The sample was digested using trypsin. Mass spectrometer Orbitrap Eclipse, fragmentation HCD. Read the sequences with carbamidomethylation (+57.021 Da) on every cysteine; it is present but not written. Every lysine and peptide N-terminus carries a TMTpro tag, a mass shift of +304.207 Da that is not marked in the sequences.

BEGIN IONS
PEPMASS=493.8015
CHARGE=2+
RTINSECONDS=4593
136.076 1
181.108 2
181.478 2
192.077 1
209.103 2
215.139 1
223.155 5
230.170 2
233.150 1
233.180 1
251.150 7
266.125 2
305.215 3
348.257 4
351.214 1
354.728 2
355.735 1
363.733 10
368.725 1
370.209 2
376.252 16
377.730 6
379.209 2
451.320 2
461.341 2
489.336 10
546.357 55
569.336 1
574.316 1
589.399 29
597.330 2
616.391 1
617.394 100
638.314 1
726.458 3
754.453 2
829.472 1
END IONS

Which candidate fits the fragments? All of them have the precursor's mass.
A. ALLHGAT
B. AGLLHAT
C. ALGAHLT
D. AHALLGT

Choice C, ALGAHLT.

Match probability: 0.95
Marked peaks: 181.108 = internal-AH-28 | 209.103 = internal-AH | 215.139 = y2-18 | 223.155 = internal-HL-28 | 233.150 = y2 | 251.150 = internal-HL | 266.125 = internal-GAH | 305.215 = intact tag | 348.257 = a1 | 368.725 = b5-18(2+) | 370.209 = y3 | 376.252 = b1 | 377.730 = b5(2+) | 379.209 = internal-LGAH | 461.341 = a2 | 489.336 = b2 | 546.357 = b3 | 589.399 = a4 | 617.394 = b4 | 726.458 = a5 | 754.453 = b5